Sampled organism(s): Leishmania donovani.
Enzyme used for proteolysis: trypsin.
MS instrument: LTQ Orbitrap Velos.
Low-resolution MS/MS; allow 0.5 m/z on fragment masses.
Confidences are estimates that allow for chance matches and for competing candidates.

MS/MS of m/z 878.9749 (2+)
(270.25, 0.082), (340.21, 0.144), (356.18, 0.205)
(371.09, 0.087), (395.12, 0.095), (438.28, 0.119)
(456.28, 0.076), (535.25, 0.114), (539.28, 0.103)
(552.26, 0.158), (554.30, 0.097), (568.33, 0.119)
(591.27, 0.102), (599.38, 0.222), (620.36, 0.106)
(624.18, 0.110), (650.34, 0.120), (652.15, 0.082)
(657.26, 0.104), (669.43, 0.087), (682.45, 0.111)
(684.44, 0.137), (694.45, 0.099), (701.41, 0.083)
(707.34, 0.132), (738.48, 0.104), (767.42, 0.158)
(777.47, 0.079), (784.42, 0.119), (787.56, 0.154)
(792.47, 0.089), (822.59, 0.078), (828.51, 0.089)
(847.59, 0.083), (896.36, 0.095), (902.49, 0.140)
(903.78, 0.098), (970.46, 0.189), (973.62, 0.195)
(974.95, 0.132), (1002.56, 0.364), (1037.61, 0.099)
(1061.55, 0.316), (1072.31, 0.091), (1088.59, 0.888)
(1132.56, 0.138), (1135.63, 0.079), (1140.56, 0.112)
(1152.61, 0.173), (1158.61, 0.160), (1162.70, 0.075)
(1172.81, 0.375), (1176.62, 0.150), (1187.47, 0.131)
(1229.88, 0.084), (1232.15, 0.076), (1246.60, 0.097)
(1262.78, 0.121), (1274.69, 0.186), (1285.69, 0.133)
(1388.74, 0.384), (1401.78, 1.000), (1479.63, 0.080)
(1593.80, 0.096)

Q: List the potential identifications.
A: LVGVNSVDADSTPELLK
Probability: 0.99

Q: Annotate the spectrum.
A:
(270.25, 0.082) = b3, (340.21, 0.144) = unassigned, (356.18, 0.205) = unassigned
(371.09, 0.087) = unassigned, (395.12, 0.095) = unassigned, (438.28, 0.119) = unassigned
(456.28, 0.076) = unassigned, (535.25, 0.114) = unassigned, (539.28, 0.103) = unassigned
(552.26, 0.158) = b6-H2O, (554.30, 0.097) = unassigned, (568.33, 0.119) = unassigned
(591.27, 0.102) = unassigned, (599.38, 0.222) = y5, (620.36, 0.106) = unassigned
(624.18, 0.110) = unassigned, (650.34, 0.120) = unassigned, (652.15, 0.082) = unassigned
(657.26, 0.104) = unassigned, (669.43, 0.087) = b7, (682.45, 0.111) = y6-H2O
(684.44, 0.137) = unassigned, (694.45, 0.099) = unassigned, (701.41, 0.083) = unassigned
(707.34, 0.132) = unassigned, (738.48, 0.104) = unassigned, (767.42, 0.158) = b8-NH3
(777.47, 0.079) = unassigned, (784.42, 0.119) = b8, (787.56, 0.154) = y7
(792.47, 0.089) = unassigned, (822.59, 0.078) = y16²⁺, (828.51, 0.089) = unassigned
(847.59, 0.083) = unassigned, (896.36, 0.095) = unassigned, (902.49, 0.140) = y8
(903.78, 0.098) = unassigned, (970.46, 0.189) = b10, (973.62, 0.195) = y9
(974.95, 0.132) = unassigned, (1002.56, 0.364) = unassigned, (1037.61, 0.099) = unassigned
(1061.55, 0.316) = unassigned, (1072.31, 0.091) = unassigned, (1088.59, 0.888) = y10
(1132.56, 0.138) = unassigned, (1135.63, 0.079) = unassigned, (1140.56, 0.112) = b12-H2O
(1152.61, 0.173) = unassigned, (1158.61, 0.160) = b12, (1162.70, 0.075) = unassigned
(1172.81, 0.375) = unassigned, (1176.62, 0.150) = unassigned, (1187.47, 0.131) = unassigned
(1229.88, 0.084) = unassigned, (1232.15, 0.076) = unassigned, (1246.60, 0.097) = unassigned
(1262.78, 0.121) = unassigned, (1274.69, 0.186) = y12, (1285.69, 0.133) = unassigned
(1388.74, 0.384) = y13, (1401.78, 1.000) = unassigned, (1479.63, 0.080) = unassigned
(1593.80, 0.096) = b16-NH3